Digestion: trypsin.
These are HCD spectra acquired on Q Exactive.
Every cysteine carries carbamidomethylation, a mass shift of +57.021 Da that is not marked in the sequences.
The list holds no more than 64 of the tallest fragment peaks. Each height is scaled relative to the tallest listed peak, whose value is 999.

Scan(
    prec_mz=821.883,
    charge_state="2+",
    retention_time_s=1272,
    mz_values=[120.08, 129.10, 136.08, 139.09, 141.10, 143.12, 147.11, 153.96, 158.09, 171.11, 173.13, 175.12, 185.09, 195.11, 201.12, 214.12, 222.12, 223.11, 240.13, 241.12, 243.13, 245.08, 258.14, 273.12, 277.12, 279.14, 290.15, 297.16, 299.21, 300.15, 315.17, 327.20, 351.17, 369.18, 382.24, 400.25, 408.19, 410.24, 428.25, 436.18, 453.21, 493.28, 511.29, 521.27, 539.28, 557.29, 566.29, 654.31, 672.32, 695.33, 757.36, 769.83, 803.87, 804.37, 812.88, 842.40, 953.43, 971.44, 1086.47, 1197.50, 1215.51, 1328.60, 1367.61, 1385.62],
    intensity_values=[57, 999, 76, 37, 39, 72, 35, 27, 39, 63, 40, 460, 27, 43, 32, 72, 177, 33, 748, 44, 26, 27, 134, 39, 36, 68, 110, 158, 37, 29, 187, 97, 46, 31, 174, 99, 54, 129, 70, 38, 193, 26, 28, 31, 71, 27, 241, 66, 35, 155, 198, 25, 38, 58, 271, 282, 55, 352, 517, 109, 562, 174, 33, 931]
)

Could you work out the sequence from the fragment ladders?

Precursor neutral mass is 1641.751 Da (m/z 821.883, charge state 2+).

The y-ion series, read from the C-terminus, with a start of 19.018 (water plus a proton):
y1 175.12: +156.10 = R
y2 290.15: +115.03 = D
y3 453.21: +163.06 = Y
y4 566.29: +113.08 = L/I
y5 695.33: +129.04 = E
y6 842.40: +147.07 = F
y7 971.44: +129.04 = E
y8 1086.47: +115.03 = D
y9 1215.51: +129.04 = E
y10 1328.60: +113.09 = L/I
y11 1385.62: +57.02 = G
Gap from the last y ion to MH+: 257.14 = a mass that would fit E + K, or R + T

Reading the b ions from the N-terminus, with a proton (1.007) as the start:
b2 258.14: +257.13 = a mass that would fit A + W, or E + K, or R + T
b3 315.17: +57.03 = G
b4 428.25: +113.08 = L/I
b5 557.29: +129.04 = E
b6 672.32: +115.03 = D

What the steps support is <gap 257.13>GLEDEFELYDR; they leave the rest open. I and L are not distinguished.

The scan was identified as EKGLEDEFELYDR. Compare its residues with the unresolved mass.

Gap 257.13 -> EK (257.138)
The peptide's calculated mass is 1641.752 Da.

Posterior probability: 99%
Ions assigned: {"immonium F": 120.08, "immonium Y": 136.08, "internal-GL-CO": 143.12, "y1-NH3": 158.09, "internal-GL": 171.11, "y1": 175.12, "b2-H2O": 240.13, "b2-NH3": 241.12, "internal-LE": 243.13, "internal-ED": 245.08, "b2": 258.14, "y2-NH3": 273.12, "internal-EF": 277.12, "y2": 290.15, "b3-H2O": 297.16, "internal-KGL": 299.21, "internal-GLE": 300.15, "b3": 315.17, "a4": 400.25, "b4-H2O": 410.24, "b4": 428.25, "y3-NH3": 436.18, "y3": 453.21, "b5-H2O": 539.28, "b5": 557.29, "y4": 566.29, "b6-H2O": 654.31, "b6": 672.32, "y5": 695.33, "y12^2": 757.36, "prec-H2O^2": 812.88, "y6": 842.40, "y7-H2O": 953.43, "y7": 971.44, "y8": 1086.47, "y9-H2O": 1197.50, "y9": 1215.51, "y10": 1328.60, "y11-H2O": 1367.61, "y11": 1385.62}